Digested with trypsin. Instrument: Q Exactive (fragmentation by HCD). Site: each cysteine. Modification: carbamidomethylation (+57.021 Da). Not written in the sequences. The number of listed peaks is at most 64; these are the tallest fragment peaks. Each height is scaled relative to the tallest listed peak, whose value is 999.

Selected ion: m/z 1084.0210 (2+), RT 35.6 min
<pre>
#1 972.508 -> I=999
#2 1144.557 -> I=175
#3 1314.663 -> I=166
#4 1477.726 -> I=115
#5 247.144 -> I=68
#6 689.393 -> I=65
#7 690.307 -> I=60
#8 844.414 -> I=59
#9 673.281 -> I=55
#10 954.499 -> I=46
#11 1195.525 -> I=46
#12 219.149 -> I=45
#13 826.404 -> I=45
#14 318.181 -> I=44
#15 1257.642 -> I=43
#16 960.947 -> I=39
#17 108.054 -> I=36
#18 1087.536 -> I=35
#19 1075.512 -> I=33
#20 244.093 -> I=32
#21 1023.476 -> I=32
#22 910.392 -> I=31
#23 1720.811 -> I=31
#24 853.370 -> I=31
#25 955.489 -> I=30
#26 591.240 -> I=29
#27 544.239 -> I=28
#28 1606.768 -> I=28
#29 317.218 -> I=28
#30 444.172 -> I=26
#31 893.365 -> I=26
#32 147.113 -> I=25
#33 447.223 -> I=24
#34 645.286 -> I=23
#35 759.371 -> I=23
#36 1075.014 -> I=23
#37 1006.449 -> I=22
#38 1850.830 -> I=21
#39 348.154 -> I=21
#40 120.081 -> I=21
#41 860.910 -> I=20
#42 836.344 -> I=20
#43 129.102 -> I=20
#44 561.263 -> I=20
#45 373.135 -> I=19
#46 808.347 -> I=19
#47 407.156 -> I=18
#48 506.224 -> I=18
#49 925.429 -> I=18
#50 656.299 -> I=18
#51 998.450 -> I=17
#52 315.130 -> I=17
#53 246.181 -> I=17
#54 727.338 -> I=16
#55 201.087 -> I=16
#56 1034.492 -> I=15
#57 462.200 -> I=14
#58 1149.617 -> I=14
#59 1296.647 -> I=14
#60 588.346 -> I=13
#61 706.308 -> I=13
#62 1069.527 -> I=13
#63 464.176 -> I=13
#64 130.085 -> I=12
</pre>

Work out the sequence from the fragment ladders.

Given a precursor m/z of 1084.0210 and a charge of 2+, the neutral mass equals 2166.027 Da.

From a start of water plus a proton (19.018), the y ions read from the C-terminal end:
y1 147.113: +128.095 = K
y2 246.181: +99.068 = V
y3 317.218: +71.037 = A
y5 588.346: +271.128 = a gap that may be D + R (this step gives no order)
y6 689.393: +101.047 = T
y(n) 972.508: +283.115 = a gap that may be P + W (this step gives no order)
y(n) 1087.536: +115.028 = D
y(n) 1144.557: +57.021 = G
y(n) 1257.642: +113.085 = L/I
y(n) 1314.663: +57.021 = G
y(n) 1477.726: +163.063 = Y
y(n) 1606.768: +129.042 = E
y(n) 1720.811: +114.043 = N
End of the y ladder to MH+: 446.22 = an unread stretch

Series: b; read from: N-terminus; start: a proton (1.007):
b2 247.144: +246.137 = a gap that may be F + V (this step gives no order)
b3 318.181: +71.037 = A
b4 447.223: +129.042 = E
b5 561.263: +114.040 = N
b6 690.307: +129.044 = E
b7 853.370: +163.063 = Y
b8 910.392: +57.022 = G
b9 1023.476: +113.084 = L/I
b11 1195.525: +172.049 = a gap that may be D + G (this step gives no order)
b(n) 1850.830: +655.305 = an unread stretch
Beyond the last b ion, up to the whole peptide (MH+, less water): 298.19 = an unread stretch

From these steps alone: [246.137]AENEYGLGD[283.115]T[271.128]AVK. Read L as L or I.

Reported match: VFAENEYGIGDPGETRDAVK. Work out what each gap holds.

Gap 246.137 -> VF (246.137)
Gap 283.115 -> PGE (283.117)
Gap 271.128 -> RD (271.128)
Whole peptide: calculated 2166.023 Da, measured 2166.027.

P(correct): 99%
Identified fragments: 972.508 [y9] | 1144.557 [y11] | 1314.663 [y13] | 1477.726 [y14] | 247.144 [b2] | 689.393 [y6] | 690.307 [b6] | 673.281 [b6-17] | 954.499 [y9-18] | 1195.525 [b11] | 219.149 [a2] | 318.181 [b3] | 1257.642 [y12] | 960.947 [y18^2+] | 1087.536 [y10] | 1075.512 [prec-17^2+] | 244.093 [internal EN] | 1023.476 [b9] | 910.392 [b8] | 1720.811 [y16] | 853.370 [b7] | 955.489 [y9-17] | 544.239 [b5-17] | 1606.768 [y15] | 317.218 [y3] | 444.172 [internal AENE] | 893.365 [b8-17] | 147.113 [y1] | 447.223 [b4] | 1075.014 [prec-18^2+] | 1006.449 [b9-17] | 1850.830 [b17] | 348.154 [internal FAE] | 120.081 [Imm-F] | 860.910 [y16^2+] | 836.344 [b7-17] | 129.102 [y1-18] | 561.263 [b5] | 373.135 [internal ENE] | 407.156 [internal NEY] | 925.429 [y17^2+] | 656.299 [internal PGETRD] | 315.130 [internal AEN] | 246.181 [y2] | 201.087 [internal AE] | 1034.492 [y19^2+] | 462.200 [internal FAEN] | 1296.647 [y13-18] | 588.346 [y5] | 1069.527 [y10-18] | 464.176 [internal NEYG] | 130.085 [y1-17]